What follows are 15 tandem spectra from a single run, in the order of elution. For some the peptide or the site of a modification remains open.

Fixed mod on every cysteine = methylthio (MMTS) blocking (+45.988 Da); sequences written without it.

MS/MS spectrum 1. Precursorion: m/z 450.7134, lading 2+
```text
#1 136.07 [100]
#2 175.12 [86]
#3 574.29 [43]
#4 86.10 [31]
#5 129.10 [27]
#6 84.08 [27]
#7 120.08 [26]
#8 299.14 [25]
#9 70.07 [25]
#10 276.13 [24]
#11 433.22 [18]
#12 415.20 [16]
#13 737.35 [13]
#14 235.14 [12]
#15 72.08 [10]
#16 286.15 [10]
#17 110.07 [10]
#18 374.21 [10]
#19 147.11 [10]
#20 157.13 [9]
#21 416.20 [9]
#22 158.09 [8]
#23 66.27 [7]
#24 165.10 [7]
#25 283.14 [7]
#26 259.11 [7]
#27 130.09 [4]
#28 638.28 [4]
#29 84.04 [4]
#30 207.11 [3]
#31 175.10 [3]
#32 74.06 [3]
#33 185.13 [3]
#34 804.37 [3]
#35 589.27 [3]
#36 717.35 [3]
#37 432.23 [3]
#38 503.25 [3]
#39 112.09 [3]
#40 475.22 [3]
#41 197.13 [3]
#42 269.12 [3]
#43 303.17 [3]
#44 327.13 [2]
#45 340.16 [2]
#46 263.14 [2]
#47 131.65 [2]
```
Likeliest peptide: YYAEAQR, confident
Marked peaks: 84.04 [imm. E-H2O], 112.09 [imm. R-NH3], 136.07 [imm. Y], 158.09 [y1-NH3], 175.12 [y1], 286.15 [y2-NH3], 299.14 [a2], 303.17 [y2], 327.13 [b2], 374.21 [y3], 503.25 [y4], 574.29 [y5], 737.35 [y6]

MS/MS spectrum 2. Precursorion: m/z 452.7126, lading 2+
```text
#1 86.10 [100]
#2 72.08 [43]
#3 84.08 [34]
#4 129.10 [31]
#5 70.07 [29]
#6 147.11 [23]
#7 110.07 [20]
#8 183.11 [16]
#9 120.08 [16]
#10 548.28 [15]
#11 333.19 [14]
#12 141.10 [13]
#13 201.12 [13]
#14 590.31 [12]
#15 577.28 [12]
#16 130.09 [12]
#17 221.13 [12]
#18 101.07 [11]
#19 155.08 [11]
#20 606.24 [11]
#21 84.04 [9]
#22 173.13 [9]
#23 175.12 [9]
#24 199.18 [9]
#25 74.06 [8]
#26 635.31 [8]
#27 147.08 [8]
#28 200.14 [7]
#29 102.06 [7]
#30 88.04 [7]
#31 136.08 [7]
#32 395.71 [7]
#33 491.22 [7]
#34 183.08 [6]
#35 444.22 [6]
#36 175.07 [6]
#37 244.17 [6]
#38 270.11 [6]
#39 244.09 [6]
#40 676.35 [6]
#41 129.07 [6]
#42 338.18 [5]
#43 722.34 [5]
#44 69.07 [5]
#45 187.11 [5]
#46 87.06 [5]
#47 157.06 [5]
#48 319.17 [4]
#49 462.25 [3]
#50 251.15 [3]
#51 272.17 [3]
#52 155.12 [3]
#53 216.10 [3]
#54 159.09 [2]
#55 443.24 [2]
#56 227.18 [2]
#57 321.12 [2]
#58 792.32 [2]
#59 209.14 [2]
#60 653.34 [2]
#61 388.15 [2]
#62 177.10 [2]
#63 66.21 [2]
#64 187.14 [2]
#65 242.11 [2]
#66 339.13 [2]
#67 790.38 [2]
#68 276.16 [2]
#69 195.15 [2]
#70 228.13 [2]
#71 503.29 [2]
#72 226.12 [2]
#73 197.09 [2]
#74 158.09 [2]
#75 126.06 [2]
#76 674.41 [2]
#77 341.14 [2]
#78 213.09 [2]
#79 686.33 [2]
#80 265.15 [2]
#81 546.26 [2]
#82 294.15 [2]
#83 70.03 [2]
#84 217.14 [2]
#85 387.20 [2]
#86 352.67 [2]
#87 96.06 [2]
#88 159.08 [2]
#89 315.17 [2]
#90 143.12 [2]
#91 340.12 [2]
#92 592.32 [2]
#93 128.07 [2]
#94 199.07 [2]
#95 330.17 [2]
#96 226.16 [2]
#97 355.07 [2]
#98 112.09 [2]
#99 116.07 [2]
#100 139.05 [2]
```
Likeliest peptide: [-17.0265]-QASSSQWK, confident
Marked peaks: 84.04 [a1], 84.08 [imm. K-NH3], 101.07 [imm. Q], 129.10 [y1-H2O], 130.09 [y1-NH3], 147.11 [y1], 155.08 [a2], 159.09 [imm. W], 183.08 [b2], 242.11 [a3], 270.11 [b3], 333.19 [y2], 339.13 [b4-H2O], 352.67 [y6-H2O²⁺], 443.24 [y3-H2O], 444.22 [y3-NH3], 548.28 [y4], 635.31 [y5], 722.34 [y6]

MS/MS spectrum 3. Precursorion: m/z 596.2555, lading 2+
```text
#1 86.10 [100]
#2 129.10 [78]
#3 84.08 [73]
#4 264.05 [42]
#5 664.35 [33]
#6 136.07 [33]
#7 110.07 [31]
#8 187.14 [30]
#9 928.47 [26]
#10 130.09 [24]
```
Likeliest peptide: CNYTSSELTK, possible
Marked peaks: 84.08 [imm. K-NH3], 86.10 [imm. L/I], 129.10 [y1-H2O], 130.09 [y1-NH3], 136.07 [imm. Y], 264.05 [b2], 664.35 [y6], 928.47 [y8]

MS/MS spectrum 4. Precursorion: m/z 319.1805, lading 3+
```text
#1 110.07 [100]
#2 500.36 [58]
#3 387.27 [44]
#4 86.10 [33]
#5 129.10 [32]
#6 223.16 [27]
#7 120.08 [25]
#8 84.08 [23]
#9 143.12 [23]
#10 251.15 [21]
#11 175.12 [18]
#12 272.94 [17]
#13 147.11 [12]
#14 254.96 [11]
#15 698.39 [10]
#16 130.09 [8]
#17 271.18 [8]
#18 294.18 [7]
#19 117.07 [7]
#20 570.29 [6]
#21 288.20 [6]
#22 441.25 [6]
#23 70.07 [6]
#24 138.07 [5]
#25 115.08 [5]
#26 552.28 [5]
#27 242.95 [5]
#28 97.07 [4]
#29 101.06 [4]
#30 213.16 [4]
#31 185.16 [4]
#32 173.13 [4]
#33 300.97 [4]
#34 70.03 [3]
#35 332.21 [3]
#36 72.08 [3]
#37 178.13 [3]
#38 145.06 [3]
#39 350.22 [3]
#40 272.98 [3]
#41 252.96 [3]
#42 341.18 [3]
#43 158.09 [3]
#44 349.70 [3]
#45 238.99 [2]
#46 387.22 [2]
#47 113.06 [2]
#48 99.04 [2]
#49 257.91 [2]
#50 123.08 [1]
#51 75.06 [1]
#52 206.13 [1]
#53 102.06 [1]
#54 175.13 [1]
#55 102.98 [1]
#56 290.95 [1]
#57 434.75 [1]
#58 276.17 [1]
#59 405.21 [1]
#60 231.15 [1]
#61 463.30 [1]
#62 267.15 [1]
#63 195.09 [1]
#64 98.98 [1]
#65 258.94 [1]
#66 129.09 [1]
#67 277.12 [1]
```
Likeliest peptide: SGIKEFFK, confident
Marked peaks: 84.08 [imm. K-NH3], 86.10 [imm. L/I], 102.06 [imm. E], 117.07 [a2], 120.08 [imm. F], 129.10 [y1-H2O], 130.09 [y1-NH3], 145.06 [b2], 147.11 [y1], 276.17 [y2-H2O], 294.18 [y2], 341.18 [y5-NH3²⁺], 349.70 [y5²⁺], 405.21 [b7²⁺], 434.75 [y7²⁺], 441.25 [y3], 552.28 [y4-H2O], 570.29 [y4], 698.39 [y5]

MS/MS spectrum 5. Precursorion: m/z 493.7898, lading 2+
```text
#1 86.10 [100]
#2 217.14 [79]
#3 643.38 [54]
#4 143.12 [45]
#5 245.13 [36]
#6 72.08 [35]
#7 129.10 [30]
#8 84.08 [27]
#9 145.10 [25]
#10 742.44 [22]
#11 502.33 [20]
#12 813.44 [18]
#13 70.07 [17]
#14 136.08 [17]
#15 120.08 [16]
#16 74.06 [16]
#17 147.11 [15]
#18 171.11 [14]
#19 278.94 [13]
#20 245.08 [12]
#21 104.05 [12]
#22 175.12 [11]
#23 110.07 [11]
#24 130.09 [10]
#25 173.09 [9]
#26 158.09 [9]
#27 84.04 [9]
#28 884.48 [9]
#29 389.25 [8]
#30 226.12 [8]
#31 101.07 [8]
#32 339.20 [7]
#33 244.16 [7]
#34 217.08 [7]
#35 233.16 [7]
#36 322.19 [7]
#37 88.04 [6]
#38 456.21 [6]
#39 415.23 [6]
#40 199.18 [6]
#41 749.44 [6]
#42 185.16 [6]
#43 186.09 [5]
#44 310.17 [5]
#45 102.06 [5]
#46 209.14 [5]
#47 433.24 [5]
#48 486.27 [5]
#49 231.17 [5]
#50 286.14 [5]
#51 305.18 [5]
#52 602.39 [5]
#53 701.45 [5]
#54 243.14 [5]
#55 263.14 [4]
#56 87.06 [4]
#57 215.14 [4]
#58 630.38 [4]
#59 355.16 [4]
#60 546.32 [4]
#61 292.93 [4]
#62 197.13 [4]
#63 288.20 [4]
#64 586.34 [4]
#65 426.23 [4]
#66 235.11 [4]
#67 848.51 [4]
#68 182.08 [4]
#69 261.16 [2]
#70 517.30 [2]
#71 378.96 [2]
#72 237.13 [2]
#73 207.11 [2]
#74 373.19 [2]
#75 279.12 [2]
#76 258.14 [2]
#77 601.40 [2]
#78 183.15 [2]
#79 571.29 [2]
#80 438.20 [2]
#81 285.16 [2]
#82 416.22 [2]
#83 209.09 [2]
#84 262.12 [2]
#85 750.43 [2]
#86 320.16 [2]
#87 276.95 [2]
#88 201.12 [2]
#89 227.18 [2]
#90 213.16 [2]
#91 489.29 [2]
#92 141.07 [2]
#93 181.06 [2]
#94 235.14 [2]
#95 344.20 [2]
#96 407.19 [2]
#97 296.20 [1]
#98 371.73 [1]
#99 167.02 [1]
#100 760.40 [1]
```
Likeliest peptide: MIVPLQSAK, confident
Marked peaks: 70.07 [imm. P], 72.08 [imm. V], 84.04 [imm. Q-NH3], 84.08 [imm. K-NH3], 86.10 [imm. L/I], 101.07 [imm. Q], 104.05 [imm. M], 129.10 [y1-H2O], 130.09 [y1-NH3], 147.11 [y1], 185.16 [internal-IV-CO], 197.13 [internal-VP], 201.12 [y2-NH3], 213.16 [internal-IV], 217.14 [a2], 245.13 [b2], 305.18 [y3], 322.19 [y6²⁺], 339.20 [internal-PLQ], 344.20 [b3], 371.73 [y7²⁺], 415.23 [y4-H2O], 426.23 [internal-PLQS], 433.24 [y4], 546.32 [y5], 643.38 [y6], 742.44 [y7]

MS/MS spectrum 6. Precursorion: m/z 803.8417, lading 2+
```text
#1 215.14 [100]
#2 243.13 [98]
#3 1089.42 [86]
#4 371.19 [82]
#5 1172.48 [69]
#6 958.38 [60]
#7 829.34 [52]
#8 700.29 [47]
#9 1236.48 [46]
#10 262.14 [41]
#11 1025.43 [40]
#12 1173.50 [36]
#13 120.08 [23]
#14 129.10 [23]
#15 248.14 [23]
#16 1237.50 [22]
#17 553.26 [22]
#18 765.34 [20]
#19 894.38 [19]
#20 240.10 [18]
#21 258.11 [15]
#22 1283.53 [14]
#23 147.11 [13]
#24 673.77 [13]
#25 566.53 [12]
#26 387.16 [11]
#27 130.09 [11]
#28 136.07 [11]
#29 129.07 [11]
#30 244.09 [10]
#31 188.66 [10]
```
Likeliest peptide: IEQFMEEM[+15.9949]YQDK, confident
Marked peaks: 120.08 [imm. F], 129.10 [y1-H2O], 130.09 [y1-NH3], 136.07 [imm. Y], 147.11 [y1], 215.14 [a2], 240.10 [internal-EQ-H2O], 243.13 [b2], 244.09 [internal-QD], 258.11 [internal-EQ], 262.14 [y2], 371.19 [b3], 553.26 [y4], 673.77 [y10-H2O²⁺], 700.29 [y5], 765.34 [y6-CH4SO], 829.34 [y6], 894.38 [y7-CH4SO], 958.38 [y7], 1089.42 [y8], 1236.48 [y9]

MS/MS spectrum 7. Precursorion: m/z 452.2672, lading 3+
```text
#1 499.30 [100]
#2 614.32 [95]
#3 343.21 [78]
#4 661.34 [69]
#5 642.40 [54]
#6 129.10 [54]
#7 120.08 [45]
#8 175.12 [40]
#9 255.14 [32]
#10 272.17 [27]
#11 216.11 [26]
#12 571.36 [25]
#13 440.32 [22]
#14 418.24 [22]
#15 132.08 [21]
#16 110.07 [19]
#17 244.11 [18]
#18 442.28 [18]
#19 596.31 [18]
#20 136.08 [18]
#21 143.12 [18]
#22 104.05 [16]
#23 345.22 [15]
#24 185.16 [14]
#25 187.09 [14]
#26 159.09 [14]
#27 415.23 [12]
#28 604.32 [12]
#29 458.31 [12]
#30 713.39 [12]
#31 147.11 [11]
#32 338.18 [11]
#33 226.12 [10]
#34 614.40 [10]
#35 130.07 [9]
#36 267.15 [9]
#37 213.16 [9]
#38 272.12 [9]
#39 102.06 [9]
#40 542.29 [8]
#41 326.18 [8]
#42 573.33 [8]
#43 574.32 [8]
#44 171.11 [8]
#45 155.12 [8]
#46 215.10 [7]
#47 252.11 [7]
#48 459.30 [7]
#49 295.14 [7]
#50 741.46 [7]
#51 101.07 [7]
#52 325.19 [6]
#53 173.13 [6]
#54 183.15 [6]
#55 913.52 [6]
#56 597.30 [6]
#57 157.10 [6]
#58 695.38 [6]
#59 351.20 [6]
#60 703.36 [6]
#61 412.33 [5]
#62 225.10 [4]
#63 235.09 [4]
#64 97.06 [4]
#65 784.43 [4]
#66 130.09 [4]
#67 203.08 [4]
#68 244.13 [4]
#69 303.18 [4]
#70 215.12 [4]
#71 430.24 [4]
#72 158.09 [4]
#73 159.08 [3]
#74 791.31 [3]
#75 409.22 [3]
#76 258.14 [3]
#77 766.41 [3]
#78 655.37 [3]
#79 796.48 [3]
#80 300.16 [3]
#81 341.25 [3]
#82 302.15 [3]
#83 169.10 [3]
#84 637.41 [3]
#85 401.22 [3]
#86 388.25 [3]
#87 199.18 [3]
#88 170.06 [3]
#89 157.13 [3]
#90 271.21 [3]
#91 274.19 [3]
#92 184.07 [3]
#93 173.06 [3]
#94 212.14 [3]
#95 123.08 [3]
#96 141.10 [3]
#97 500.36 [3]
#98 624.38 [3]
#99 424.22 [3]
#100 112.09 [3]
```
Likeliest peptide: KVLVMAVDGVAPR, confident
Marked peaks: 104.05 [imm. M], 112.09 [imm. R-NH3], 129.10 [internal-GV-CO], 141.10 [internal-AP-CO], 143.12 [internal-AV-CO], 157.10 [internal-GV], 158.09 [y1-NH3], 169.10 [internal-AP], 171.11 [internal-AV], 173.06 [internal-DG], 175.12 [y1], 185.16 [internal-VL-CO], 203.08 [internal-MA], 213.16 [internal-VL], 215.10 [internal-VD], 255.14 [y2-NH3], 272.12 [internal-VDG], 272.17 [y2], 302.15 [internal-VMA], 325.19 [internal-GVAP], 326.18 [y3-NH3], 341.25 [b3], 343.21 [y3], 415.23 [internal-LVMA], 440.32 [b4], 442.28 [y4], 499.30 [y5], 571.36 [b5], 596.31 [y6-H2O], 597.30 [y6-NH3], 614.32 [y6], 614.40 [a6], 624.38 [b6-H2O], 642.40 [b6], 695.38 [y7-H2O], 713.39 [y7], 741.46 [b7], 784.43 [y8], 913.52 [b9]
Further peaks fit a co-eluting peptide: NKLEGLEDALQK (3+, m/z 453.25): 147.11 [y1], 388.25 [y3], 542.29 [b5], 574.32 [y5], 703.36 [y6]

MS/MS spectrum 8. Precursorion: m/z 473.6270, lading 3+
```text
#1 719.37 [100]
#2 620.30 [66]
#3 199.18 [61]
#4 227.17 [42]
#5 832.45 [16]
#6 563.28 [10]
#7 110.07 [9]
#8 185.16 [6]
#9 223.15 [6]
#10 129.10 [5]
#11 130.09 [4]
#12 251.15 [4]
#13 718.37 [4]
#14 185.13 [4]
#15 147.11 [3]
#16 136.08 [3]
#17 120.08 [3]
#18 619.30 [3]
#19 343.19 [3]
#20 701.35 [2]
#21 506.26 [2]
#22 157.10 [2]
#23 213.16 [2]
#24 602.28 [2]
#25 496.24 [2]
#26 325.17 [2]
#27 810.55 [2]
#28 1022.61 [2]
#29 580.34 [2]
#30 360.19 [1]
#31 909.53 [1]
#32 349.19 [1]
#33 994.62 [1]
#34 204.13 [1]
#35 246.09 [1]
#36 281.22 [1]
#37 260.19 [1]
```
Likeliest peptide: HIMNIAIRPILK, probable
Marked peaks: 110.07 [imm. H], 129.10 [y1-H2O], 130.09 [y1-NH3], 147.11 [y1], 223.15 [a2], 251.15 [b2], 260.19 [y2], 496.24 [b4], 580.34 [b10²⁺], 810.55 [y7]

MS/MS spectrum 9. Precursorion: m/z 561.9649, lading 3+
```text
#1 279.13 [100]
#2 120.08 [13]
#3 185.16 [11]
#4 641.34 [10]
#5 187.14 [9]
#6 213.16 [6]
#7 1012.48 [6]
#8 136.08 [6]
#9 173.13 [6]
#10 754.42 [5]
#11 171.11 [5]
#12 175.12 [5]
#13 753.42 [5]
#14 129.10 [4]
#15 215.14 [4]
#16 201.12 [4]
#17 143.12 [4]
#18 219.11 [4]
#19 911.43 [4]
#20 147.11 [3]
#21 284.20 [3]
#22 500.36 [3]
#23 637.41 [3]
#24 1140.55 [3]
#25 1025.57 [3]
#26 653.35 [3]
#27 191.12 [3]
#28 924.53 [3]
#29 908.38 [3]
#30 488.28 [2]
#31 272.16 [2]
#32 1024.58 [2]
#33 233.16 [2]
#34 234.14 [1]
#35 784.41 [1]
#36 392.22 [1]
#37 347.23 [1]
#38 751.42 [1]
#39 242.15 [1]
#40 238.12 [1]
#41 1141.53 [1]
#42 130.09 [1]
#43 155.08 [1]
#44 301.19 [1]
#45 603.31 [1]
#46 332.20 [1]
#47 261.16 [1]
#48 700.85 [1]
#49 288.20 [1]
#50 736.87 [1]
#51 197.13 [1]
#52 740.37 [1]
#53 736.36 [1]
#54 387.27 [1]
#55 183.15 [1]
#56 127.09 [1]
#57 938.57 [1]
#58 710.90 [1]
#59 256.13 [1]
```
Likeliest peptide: VLAFLQTGNHDEALR, confident
Marked peaks: 120.08 [imm. F], 175.12 [y1], 185.16 [a2], 213.16 [b2], 284.20 [b3], 288.20 [y2], 332.20 [internal-LAF], 488.28 [y4], 603.31 [y5], 700.85 [y12²⁺], 736.36 [y13²⁺], 736.87 [y13²⁺ M+1], 740.37 [y6], 911.43 [y8], 1012.48 [y9], 1140.55 [y10]

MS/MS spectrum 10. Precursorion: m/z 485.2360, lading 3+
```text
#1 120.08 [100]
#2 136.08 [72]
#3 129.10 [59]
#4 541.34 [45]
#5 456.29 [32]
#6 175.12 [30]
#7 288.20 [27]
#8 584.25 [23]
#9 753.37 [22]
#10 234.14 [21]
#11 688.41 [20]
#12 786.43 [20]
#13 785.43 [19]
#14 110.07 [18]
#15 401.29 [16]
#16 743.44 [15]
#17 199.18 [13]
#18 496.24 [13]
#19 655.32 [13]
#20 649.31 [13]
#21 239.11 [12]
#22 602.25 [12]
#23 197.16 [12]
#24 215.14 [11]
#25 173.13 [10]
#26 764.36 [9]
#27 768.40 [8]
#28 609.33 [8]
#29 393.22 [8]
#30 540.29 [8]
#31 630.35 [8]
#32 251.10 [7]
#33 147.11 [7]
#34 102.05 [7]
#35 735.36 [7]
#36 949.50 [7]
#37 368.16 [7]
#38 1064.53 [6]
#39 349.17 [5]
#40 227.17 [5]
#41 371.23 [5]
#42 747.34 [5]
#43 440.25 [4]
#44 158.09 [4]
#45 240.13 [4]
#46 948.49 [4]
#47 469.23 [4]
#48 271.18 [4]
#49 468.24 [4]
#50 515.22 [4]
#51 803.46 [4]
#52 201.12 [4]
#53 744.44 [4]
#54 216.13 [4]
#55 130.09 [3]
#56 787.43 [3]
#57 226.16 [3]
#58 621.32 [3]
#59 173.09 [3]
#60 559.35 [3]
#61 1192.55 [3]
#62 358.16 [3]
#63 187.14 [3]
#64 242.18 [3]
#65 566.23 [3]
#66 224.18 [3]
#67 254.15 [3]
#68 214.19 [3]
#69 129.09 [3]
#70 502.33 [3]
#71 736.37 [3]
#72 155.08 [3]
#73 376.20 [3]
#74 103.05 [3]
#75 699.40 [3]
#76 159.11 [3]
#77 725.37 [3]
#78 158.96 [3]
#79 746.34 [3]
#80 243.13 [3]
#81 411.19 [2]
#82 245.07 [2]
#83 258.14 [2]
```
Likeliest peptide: HTEFSVGSLFDSK, confident
Marked peaks: 102.05 [imm. E], 110.07 [imm. H], 120.08 [imm. F], 129.10 [y1-H2O], 130.09 [y1-NH3], 147.11 [y1], 216.13 [y2-H2O], 234.14 [y2], 239.11 [b2], 240.13 [internal-GSL-H2O], 258.14 [internal-GSL], 349.17 [y3], 368.16 [b3], 496.24 [y4], 515.22 [b4], 584.25 [b5-H2O], 602.25 [b5], 609.33 [y5], 753.37 [y7]

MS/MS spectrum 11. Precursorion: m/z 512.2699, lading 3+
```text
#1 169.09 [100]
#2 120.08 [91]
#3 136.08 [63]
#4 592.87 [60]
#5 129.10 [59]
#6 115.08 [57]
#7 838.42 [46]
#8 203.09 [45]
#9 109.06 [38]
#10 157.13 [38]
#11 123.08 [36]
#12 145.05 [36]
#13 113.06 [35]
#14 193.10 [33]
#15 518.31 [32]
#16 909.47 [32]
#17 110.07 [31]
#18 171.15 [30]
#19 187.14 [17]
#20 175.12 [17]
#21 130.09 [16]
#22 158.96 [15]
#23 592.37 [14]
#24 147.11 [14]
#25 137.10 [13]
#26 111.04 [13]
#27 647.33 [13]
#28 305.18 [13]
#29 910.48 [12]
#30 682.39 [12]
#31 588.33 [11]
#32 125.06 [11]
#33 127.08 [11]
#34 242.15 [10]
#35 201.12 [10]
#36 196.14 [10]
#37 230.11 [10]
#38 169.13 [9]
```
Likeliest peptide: no reliable match

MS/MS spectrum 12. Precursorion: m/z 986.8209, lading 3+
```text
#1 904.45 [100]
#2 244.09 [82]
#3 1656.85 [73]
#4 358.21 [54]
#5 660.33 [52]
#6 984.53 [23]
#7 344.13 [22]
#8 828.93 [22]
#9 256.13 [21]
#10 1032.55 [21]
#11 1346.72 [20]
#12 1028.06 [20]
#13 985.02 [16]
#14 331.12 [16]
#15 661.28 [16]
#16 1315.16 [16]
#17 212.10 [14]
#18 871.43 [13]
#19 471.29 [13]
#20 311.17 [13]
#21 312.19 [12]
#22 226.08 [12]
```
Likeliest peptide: NESPAFEESPLTPNVSNLKPFPSQSNK, probable
Marked peaks: 212.10 [internal-PN], 226.08 [b2-H2O], 244.09 [b2], 256.13 [internal-SPA], 311.17 [internal-PNV], 312.19 [internal-PLT], 331.12 [b3], 660.33 [y6], 661.28 [internal-PAFEES], 828.93 [y15²⁺], 904.45 [y8], 984.53 [y18²⁺], 1028.06 [y19²⁺], 1032.55 [y9], 1346.72 [y12], 1656.85 [y15]

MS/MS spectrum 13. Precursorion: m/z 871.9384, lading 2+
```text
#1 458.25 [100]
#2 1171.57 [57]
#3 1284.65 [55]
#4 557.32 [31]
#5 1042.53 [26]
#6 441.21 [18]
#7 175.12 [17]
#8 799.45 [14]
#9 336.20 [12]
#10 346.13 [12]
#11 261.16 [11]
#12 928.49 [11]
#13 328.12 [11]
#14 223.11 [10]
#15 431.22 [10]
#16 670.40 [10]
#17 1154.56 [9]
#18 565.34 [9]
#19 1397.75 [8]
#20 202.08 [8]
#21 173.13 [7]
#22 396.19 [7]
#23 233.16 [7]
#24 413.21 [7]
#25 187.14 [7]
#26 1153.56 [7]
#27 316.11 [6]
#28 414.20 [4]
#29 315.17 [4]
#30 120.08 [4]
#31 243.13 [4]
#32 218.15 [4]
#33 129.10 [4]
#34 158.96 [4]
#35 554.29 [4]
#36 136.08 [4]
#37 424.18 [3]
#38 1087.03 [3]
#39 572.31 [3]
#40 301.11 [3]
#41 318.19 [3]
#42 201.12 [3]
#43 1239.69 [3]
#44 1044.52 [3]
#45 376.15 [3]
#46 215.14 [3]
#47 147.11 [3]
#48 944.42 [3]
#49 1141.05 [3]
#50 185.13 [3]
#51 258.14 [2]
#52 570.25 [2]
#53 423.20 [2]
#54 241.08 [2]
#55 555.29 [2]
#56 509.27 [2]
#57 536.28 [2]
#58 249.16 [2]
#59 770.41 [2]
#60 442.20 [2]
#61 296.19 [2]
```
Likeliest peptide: GSNSLIENEEIVPWR, confident
Marked peaks: 173.13 [internal-SL-CO], 175.12 [y1], 201.12 [internal-SL], 202.08 [internal-SN], 215.14 [internal-IE-CO], 243.13 [internal-IE], 315.17 [internal-NSL], 328.12 [b4-H2O], 346.13 [b4], 441.21 [b5-H2O], 442.20 [b5-NH3], 458.25 [y3], 554.29 [b6-H2O], 557.32 [y4], 572.31 [b6], 670.40 [y5], 799.45 [y6], 928.49 [y7], 944.42 [b9], 1042.53 [y8], 1153.56 [y9-H2O], 1154.56 [y9-NH3], 1171.57 [y9], 1284.65 [y10], 1397.75 [y11]

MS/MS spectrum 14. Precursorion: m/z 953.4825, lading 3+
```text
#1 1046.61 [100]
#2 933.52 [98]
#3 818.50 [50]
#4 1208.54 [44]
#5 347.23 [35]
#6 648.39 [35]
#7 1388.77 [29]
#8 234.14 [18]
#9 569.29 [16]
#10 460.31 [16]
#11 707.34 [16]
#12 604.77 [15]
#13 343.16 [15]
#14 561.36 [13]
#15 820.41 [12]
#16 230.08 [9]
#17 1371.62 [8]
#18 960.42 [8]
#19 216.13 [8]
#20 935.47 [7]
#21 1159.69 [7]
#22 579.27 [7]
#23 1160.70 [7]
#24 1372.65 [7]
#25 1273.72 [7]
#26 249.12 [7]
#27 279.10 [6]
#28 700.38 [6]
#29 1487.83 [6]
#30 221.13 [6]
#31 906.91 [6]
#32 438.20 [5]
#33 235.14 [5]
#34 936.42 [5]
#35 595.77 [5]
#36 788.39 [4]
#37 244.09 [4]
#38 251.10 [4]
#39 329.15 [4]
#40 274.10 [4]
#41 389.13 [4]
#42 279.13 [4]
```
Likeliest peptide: FTSKDQLDSADYVDNLIDGLSTILSK, confident
Marked peaks: 216.13 [y2-H2O], 221.13 [a2], 230.08 [internal-DN], 234.14 [y2], 244.09 [internal-DQ], 249.12 [b2], 251.10 [internal-DY-CO], 274.10 [internal-DSA], 279.10 [internal-DY], 329.15 [internal-VDN], 343.16 [internal-DNL], 347.23 [y3], 389.13 [internal-DSAD], 460.31 [y4], 561.36 [y5], 579.27 [b5], 595.77 [b11-H2O²⁺], 604.77 [b11²⁺], 648.39 [y6], 707.34 [b6], 818.50 [y8], 820.41 [b7], 906.91 [b16²⁺], 933.52 [y9], 1046.61 [y10], 1159.69 [y11], 1208.54 [b11], 1273.72 [y12], 1371.62 [b12], 1388.77 [y13], 1487.83 [y14]

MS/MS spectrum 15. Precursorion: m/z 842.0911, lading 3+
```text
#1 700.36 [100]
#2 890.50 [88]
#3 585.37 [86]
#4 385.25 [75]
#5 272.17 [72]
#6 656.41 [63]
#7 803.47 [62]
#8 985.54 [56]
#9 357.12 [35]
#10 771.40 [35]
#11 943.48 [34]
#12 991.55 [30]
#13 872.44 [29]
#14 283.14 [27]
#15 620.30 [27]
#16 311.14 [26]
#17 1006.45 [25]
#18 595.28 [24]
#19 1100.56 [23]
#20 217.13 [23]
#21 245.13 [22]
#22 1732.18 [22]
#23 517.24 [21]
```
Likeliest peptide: FYGQVPFLFDMSTTSFASLLPR, probable
Marked peaks: 217.13 [internal-PF-CO], 245.13 [internal-PF], 272.17 [y2], 283.14 [a2], 311.14 [b2], 385.25 [y3], 585.37 [y5], 595.28 [b5], 620.30 [internal-PFLFD], 656.41 [y6], 803.47 [y7], 890.50 [y8], 991.55 [y9]

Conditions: The biological source of the sample is Saccharomyces cerevisiae. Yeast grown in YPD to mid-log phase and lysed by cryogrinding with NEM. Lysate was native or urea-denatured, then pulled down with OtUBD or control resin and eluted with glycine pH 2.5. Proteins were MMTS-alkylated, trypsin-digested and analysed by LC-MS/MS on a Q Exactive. Experimental condition: material: whole cell lysate, affinity pulldown eluate; medium: YPD; time: mid-exponential phase. Protease: trypsin. The experiment used Q Exactive as its mass spectrometer.